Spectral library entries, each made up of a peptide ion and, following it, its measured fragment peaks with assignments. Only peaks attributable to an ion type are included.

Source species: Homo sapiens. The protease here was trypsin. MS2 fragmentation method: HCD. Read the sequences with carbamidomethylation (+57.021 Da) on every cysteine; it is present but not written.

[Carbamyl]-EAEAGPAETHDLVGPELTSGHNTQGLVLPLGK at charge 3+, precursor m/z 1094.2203
```
1420.802; I=24 y14,
1363.613; I=58 b13,
1139.680; I=49 y11,
1025.636; I=50 y10,
924.580; I=20 y9,
796.532; I=40 y8,
626.427; I=27 y6,
527.355; I=188 y5,
501.195; I=65 b5,
483.185; I=18 b5-18,
444.173; I=69 b4,
426.158; I=14 b4-18,
414.271; I=999 y4,
396.261; I=43 y4-18,
373.136; I=238 b3,
355.161; I=22 EAGP internal,
355.124; I=19 b3-18,
345.139; I=35 a3,
329.145; I=26 AEAG internal,
317.219; I=57 y3,
299.206; I=14 y3-18,
298.140; I=18 PAE internal,
284.124; I=31 GPE internal,
272.125; I=19 AEA internal,
268.166; I=57 PLG internal,
244.093; I=102 b2,
227.101; I=16 PE internal,
211.144; I=26 LP internal,
204.134; I=273 y2,
201.087; I=50 AE internal,
186.124; I=39 y2-18,
183.149; I=56 LP-28 internal,
173.093; I=12 AE-28 internal,
173.056; I=113 b1,
155.081; I=19 GP internal,
147.113; I=30 y1,
145.061; I=24 a1,
130.087; I=23 y1-17,
129.102; I=45 y1-18,
110.072; I=40 immonium H
```
Confidence: secure

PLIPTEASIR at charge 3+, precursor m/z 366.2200
```
651.380; I=58 b6,
575.322; I=337 y5,
557.315; I=124 y5-18,
522.340; I=118 b5,
504.327; I=349 b5-18,
446.280; I=999 y4,
428.269; I=30 y4-18,
421.288; I=113 b4,
375.242; I=643 y3,
360.220; I=124 p-18^3,
328.154; I=30 PTE internal,
324.234; I=579 b3,
288.209; I=110 y2,
223.644; I=26 y4^2,
214.637; I=29 y4-18^2,
211.148; I=352 b2,
183.152; I=103 a2,
175.123; I=184 y1,
159.079; I=28 AS internal
```
Confidence: secure

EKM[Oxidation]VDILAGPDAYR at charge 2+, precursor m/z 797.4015
```
1336.659; I=264 y12,
1272.660; I=166 y12-64,
1189.621; I=442 y11,
1090.555; I=735 y10,
975.526; I=483 y9,
916.477; I=57 b8,
898.472; I=35 b8-18,
862.442; I=969 y8,
852.487; I=23 b8-64,
845.440; I=73 b7,
827.437; I=77 b7-18,
788.391; I=360 p-18^2,
781.450; I=26 b7-64,
765.403; I=357 p-64^2,
749.358; I=999 y7,
732.874; I=113 y13^2,
732.358; I=88 b6,
714.356; I=135 b6-18,
700.880; I=33 y13-64^2,
678.321; I=902 y6,
668.358; I=27 b6-64,
661.294; I=33 y6-17,
621.299; I=216 y5,
619.278; I=82 b5,
601.263; I=132 b5-18,
537.271; I=74 y10-17^2,
504.249; I=77 b4,
486.238; I=151 b4-18,
475.221; I=85 M[Oxidation]VDI internal,
440.250; I=26 b4-64,
409.219; I=265 y3,
405.179; I=146 b3,
387.169; I=87 b3-18,
362.140; I=118 M[Oxidation]VD internal,
341.181; I=105 b3-64,
341.145; I=22 AGPD internal,
339.204; I=24 LAGP internal,
338.182; I=27 y2,
258.145; I=215 b2,
247.111; I=82 M[Oxidation]V internal,
240.134; I=485 b2-18,
219.116; I=74 M[Oxidation]V-28 internal,
175.120; I=106 y1
```
Confidence: secure

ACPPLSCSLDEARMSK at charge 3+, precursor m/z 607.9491
```
1283.575; I=30 y11,
1196.545; I=19 y10,
1036.508; I=18 y9,
949.475; I=17 y8,
836.391; I=41 y7,
795.886; I=999 y14^2,
786.879; I=61 y14-18^2,
747.369; I=267 y13^2,
721.369; I=57 y6,
698.834; I=35 y12^2,
642.290; I=78 y11^2,
592.324; I=46 y5,
530.926; I=336 y14^3,
498.576; I=42 y13^3,
361.187; I=31 y6^2,
308.196; I=32 PPL internal,
232.075; I=241 b2,
204.081; I=124 a2,
147.113; I=94 y1,
133.043; I=18 immonium C(cam),
130.087; I=40 y1-17,
129.103; I=95 y1-18
```
Confidence: secure